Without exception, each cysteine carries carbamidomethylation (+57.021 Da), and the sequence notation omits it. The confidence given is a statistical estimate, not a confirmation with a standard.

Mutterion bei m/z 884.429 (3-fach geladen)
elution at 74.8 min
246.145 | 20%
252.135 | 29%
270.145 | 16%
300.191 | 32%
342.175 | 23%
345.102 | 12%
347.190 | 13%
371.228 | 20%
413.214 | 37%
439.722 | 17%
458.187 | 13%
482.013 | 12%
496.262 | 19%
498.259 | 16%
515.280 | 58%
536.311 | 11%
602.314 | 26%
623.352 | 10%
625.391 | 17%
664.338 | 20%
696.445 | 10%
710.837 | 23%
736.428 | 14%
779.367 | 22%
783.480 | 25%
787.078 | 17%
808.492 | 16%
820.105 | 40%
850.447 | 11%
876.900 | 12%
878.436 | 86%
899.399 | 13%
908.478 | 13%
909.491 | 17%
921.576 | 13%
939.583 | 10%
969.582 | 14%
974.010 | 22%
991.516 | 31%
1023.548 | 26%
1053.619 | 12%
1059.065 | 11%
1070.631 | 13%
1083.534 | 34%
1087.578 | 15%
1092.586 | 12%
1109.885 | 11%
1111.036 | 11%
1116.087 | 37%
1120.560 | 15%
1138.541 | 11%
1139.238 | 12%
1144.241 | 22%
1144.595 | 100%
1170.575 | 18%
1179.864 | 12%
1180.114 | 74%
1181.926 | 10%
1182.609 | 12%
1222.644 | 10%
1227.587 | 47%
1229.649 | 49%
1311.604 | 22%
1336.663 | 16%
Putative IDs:
#1 NQVAPIIDDTEDLGSGFDDIEIFK (confidence 90%)
Modified residues: none
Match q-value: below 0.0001
Precursor neutral mass: 2650.265 Da
Stretches of unproven order: N1-V3, P5-I6, D8-D12, G16-I20, E21-K24
Fragment assignments: 342.175 [b3], 413.214 [b4], 536.311 [y4], 623.352 [b6], 736.428 [b7], 878.436 [precursor-H2O^3+], 1083.534 [y9], 1111.036 [y20-H2O^2+], 1170.575 [y10], 1227.587 [y11], 1311.604 [b12]

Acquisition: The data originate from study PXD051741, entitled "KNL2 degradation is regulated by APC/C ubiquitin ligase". The sample originates from Arabidopsis thaliana. The sample: extract: IgG bead affinity purification, in-gel tryptic digest. Proteins were cut into peptides with trypsin. These spectra were measured on maXis.